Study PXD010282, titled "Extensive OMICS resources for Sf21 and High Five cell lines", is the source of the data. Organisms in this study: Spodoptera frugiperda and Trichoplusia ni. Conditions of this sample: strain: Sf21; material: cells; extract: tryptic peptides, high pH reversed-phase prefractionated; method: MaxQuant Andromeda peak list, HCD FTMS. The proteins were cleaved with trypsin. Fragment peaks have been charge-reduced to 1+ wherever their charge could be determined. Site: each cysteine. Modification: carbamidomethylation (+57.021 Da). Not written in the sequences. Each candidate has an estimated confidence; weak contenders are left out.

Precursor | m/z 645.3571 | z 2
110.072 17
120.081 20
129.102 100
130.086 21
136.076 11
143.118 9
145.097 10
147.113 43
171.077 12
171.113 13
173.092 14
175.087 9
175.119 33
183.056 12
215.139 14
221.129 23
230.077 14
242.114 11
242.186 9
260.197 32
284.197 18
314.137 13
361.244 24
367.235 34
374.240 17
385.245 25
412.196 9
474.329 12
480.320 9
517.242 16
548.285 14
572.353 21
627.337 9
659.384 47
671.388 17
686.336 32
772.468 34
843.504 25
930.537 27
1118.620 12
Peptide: KLETEW[Oxidation]INLK 0.35
Fragment ions: 129.102 is y1-H2O, 130.086 is y1-NH3, 147.113 is y1, 242.186 is b2, 260.197 is y2, 374.240 is y3